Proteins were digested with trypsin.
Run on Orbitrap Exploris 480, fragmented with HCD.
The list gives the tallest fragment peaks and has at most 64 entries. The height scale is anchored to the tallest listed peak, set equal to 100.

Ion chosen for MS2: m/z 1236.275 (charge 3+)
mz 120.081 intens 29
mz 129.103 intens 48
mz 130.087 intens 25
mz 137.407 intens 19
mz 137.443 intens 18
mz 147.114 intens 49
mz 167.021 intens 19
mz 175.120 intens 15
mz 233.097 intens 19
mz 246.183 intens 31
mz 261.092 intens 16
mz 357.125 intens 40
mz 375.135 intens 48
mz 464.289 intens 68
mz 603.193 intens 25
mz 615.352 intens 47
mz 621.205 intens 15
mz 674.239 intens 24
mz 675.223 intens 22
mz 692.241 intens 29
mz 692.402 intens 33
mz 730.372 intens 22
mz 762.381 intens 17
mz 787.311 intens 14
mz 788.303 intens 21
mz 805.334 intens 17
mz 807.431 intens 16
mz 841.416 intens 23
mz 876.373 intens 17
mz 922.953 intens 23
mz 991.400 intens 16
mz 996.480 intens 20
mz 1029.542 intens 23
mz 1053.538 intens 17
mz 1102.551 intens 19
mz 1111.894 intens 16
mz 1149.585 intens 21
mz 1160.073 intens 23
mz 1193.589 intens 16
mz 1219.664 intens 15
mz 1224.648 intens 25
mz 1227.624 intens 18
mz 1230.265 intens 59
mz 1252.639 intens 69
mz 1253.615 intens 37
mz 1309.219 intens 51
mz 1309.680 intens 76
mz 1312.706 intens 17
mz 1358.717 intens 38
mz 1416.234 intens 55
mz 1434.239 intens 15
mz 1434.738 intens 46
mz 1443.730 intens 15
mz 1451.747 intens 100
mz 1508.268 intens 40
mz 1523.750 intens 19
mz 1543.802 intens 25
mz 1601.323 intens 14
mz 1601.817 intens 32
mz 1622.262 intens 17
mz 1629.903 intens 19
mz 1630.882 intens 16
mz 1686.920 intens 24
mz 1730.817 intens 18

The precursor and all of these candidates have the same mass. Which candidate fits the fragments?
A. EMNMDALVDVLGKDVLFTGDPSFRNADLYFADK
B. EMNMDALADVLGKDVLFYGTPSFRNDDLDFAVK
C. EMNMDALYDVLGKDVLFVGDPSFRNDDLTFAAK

B; EMNMDALADVLGKDVLFYGTPSFRNDDLDFAVK.

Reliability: 99%
Ions assigned: 1451.75 = y26++ | 1252.64 = y22++ | 464.29 = y4 | 1230.27 = prec-H2O+++ | 1416.23 = y25++ | 147.11 = y1 | 375.14 = b3 | 129.10 = y1-H2O | 357.13 = b3-H2O | 1508.27 = y27++ | 1358.72 = y24++ | 692.40 = y6 | 1601.82 = y29++ 13C | 246.18 = y2 | 692.24 = b6 | 120.08 = immonium F | 603.19 = b5-H2O | 130.09 = y1-NH3 | 1543.80 = y28++ | 674.24 = b6-H2O | 922.95 = y16++ | 1160.07 = y20++ | 841.42 = y15++ | 675.22 = b6-NH3 | 788.30 = b7-NH3 | 996.48 = y17++ | 1102.55 = y19++ | 1523.75 = y13 | 233.10 = a2 | 762.38 = y13++ | 805.33 = b7 | 1622.26 = b29++ | 876.37 = b8 | 991.40 = b9 | 807.43 = y7 | 261.09 = b2 | 621.21 = b5 | 787.31 = b7-H2O | 1601.32 = y29++